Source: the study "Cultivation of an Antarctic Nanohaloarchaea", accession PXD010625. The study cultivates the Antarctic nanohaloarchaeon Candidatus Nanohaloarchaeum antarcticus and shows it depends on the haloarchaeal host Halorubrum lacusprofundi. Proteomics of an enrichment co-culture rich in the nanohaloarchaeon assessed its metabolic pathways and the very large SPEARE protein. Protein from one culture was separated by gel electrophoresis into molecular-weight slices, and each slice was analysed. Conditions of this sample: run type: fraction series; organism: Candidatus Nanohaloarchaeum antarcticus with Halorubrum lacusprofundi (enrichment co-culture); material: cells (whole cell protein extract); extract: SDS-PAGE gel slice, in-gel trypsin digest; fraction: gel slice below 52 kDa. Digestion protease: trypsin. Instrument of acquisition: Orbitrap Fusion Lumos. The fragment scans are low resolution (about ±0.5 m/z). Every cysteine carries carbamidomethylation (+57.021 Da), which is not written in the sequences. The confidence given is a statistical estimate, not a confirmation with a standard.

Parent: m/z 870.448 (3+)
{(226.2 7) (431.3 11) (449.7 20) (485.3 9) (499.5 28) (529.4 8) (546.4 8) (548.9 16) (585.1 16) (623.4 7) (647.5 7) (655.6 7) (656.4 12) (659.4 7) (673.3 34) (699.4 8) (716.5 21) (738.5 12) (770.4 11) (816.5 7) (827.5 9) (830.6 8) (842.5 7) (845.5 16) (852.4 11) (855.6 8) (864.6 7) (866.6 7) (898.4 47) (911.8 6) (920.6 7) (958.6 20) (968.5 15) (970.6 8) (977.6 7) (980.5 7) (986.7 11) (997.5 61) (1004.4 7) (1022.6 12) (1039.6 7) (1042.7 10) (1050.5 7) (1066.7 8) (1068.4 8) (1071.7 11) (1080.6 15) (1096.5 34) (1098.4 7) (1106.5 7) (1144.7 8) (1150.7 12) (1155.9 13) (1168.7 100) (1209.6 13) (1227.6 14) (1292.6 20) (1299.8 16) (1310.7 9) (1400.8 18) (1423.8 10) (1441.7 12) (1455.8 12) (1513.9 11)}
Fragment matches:
* 431.3 = y4+
* 546.4 = y5+ +D
* 659.4 = y6+ +L
* 716.5 = y7+ +G
* 845.5 = y8+ +E
* 958.6 = y9+ +L
* 1071.7 = y10+ +L
* 1168.7 = y11+ +P
* 585.1 = y11++
* 1299.8 = y12+ +M
* 1400.8 = y13+ +T
* 1513.9 = y14+ +L
* 920.6 = y17++ +QVV
* 673.3 = b5+
* 770.4 = b6+ +P
* 898.4 = b7+ +Q
* 449.7 = b7++
* 997.5 = b8+ +V
* 499.5 = b8++
* 1096.5 = b9+ +V
* 548.9 = b9++
* 1209.6 = b10+ +L
* 1310.7 = b11+ +T
* 1441.7 = b12+ +M
* 699.4 = y7-NH3+
* 827.5 = y8-H2O+
* 1150.7 = y11-H2O+
* 911.8 = y17-H2O++
* 1227.6 = y22-H2O++
* 980.5 = b8-NH3+
* 1292.6 = b11-H2O+
* 1423.8 = b12-H2O+
* 864.6 = parent-H2O+++
Sequences that fit:
#1 HYDQEPQVVLTMPLLEGLDGVQK | 0.99
Share of listed intensity explained: 70%
Residues whose order the peaks leave open: H1-E5, G20-K23